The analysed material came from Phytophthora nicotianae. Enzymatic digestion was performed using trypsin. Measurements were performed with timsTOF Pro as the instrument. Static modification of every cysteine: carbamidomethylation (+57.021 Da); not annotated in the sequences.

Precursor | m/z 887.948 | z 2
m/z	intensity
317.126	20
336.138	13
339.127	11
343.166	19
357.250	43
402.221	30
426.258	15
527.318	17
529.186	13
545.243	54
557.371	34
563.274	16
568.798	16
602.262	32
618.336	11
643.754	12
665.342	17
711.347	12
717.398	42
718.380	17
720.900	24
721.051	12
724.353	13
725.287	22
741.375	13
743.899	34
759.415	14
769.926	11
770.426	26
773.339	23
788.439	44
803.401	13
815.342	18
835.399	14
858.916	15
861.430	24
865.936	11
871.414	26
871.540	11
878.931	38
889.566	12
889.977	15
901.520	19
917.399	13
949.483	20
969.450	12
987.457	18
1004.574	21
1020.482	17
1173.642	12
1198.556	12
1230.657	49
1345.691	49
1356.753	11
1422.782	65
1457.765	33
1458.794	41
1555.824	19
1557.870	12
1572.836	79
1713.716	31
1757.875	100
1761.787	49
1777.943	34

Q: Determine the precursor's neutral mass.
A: The calculation (m/z − 1.00728) × 2 returns 1773.881 Da.

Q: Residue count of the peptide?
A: It contains 17 residues.

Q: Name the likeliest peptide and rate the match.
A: AMNIDGGNTLACLSPIK (99%)

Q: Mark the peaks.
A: {"317.126": "b3", "343.166": "internal NID", "357.250": "y3", "545.243": "b5", "557.371": "y5", "602.262": "b6", "717.398": "y6", "770.426": "y7-H2O", "773.339": "b8", "788.439": "y7", "878.931": "precursor-H2O++", "901.520": "y8", "969.450": "b10-H2O", "987.457": "b10", "1173.642": "y11", "1230.657": "y12", "1345.691": "y13", "1458.794": "y14", "1572.836": "y15"}